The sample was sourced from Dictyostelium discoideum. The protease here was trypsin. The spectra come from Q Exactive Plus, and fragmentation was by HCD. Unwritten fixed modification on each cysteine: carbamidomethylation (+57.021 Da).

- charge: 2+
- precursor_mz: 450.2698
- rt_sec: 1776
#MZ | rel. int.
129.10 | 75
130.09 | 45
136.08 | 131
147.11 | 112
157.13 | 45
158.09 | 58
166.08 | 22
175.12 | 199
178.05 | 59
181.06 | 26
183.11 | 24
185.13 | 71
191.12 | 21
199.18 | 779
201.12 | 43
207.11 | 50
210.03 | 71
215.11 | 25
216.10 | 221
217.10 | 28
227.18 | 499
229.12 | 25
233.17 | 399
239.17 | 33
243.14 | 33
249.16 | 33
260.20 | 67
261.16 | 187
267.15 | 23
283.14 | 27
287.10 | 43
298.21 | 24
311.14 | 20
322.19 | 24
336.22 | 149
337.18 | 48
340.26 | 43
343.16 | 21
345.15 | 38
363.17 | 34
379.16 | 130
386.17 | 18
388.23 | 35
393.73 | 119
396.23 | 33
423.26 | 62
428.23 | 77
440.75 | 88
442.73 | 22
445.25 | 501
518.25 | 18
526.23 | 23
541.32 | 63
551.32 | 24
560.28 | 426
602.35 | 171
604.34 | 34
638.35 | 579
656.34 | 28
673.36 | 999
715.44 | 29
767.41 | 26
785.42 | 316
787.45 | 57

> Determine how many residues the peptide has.
A total of 9 residues.

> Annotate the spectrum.
175.12 y1; 388.23 y4; 445.25 y5; 560.28 y6; 673.36 y7; 337.18 y7^2+; 227.18 b2; 340.26 b3; 158.09 y1-17; 656.34 y7-17; 551.32 b6-18; 199.18 a2; 201.12 LD-28 internal; 229.12 LD internal; 287.10 DGGG internal; 343.16 LDGG internal

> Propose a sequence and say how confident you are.
LLLDGGGVR, 0.99

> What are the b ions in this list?
b2 and b3.

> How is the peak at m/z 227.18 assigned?
m/z: 227.18 | Ion: b2 | Description: the first 2 residues (LL), charge 1+